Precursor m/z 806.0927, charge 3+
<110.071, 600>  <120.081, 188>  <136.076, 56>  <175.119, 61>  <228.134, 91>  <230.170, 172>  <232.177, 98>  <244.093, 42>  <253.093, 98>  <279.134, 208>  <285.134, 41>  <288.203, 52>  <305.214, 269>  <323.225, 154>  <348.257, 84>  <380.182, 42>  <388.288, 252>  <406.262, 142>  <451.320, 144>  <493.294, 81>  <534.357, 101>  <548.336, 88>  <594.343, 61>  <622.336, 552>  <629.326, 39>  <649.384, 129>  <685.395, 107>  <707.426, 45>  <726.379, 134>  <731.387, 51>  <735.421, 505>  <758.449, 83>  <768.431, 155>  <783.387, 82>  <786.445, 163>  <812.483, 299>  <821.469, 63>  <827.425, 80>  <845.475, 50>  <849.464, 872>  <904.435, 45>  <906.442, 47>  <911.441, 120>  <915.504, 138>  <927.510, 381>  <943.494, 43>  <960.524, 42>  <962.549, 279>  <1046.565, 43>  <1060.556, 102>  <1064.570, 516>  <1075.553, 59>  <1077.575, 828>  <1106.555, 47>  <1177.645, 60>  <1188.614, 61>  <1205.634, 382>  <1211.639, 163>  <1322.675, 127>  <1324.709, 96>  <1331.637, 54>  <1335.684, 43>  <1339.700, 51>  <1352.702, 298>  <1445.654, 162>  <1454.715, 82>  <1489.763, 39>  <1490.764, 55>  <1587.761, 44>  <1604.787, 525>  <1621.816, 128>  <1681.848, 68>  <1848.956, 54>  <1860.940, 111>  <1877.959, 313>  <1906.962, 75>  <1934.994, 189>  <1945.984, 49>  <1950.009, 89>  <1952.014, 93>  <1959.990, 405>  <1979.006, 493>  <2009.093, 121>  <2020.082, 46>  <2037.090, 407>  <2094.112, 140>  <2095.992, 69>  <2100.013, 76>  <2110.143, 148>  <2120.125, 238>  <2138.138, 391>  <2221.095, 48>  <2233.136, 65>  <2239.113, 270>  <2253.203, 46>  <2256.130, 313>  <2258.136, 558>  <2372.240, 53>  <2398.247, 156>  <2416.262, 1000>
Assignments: 110.071: immonium H; 120.081: immonium F; 136.076: immonium Y; 228.134: int. LN; 244.093: int. DQ; 253.093: int. HD; 279.134: y2; 285.134: int. FH; 305.214: intact tag; 380.182: y3; 406.262: b1; 493.294: b2; 534.357: int. K[TMTpro]T; 548.336: int. DK[TMTpro]; 594.343: a3; 622.336: b3; 649.384: int. DK[TMTpro]T; 685.395: int. HDK[TMTpro]; 707.426: a4; 735.421: b4; 786.445: int. HDK[TMTpro]T; 812.483: y4; 821.469: a5; 849.464: b5; 927.510: y5; 962.549: b6; 1046.565: y6-H2O; 1060.556: b7-NH3; 1064.570: y6; 1077.575: b7; 1177.645: a8; 1188.614: b8-NH3; 1205.634: b8; 1211.639: y7; 1322.675: y8-NH3; 1324.709: a9; 1335.684: b9-NH3; 1339.700: y8; 1352.702: b9; 1454.715: y9; 1489.763: b10; 1490.764: b10 iso1; 1587.761: b11-NH3; 1604.787: b11; 1681.848: y11; 1906.962: y13-NH3; 2009.093: a12; 2037.090: b12; 2110.143: a13; 2120.125: b13-H2O; 2138.138: b13; 2416.262: prec
Proposed peptide: [TMTpro]-TSELNLDQFHDK[TMTpro]TPY
Confidence: confident, 99%
Alternatives: n/a
Calculated mass: 2415.2567 Da
Precursor mass error: -0.2 ppm
Cleavages seen: 13 of 14
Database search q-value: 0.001
Protein: Calnexin (Canx, P35565)
Taxon: Rattus norvegicus
Order not shown by the fragments: P14-Y15

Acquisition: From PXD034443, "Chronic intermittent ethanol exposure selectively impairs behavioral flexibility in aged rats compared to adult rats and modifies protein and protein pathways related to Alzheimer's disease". Taxon: Rattus norvegicus. The sample: material: hippocampus; time: aged (70 weeks old at start); tmt mix: ethanol gavage and water gavage rats; fraction: 23. The proteins underwent trypsin digestion. Source instrument: Q Exactive HF.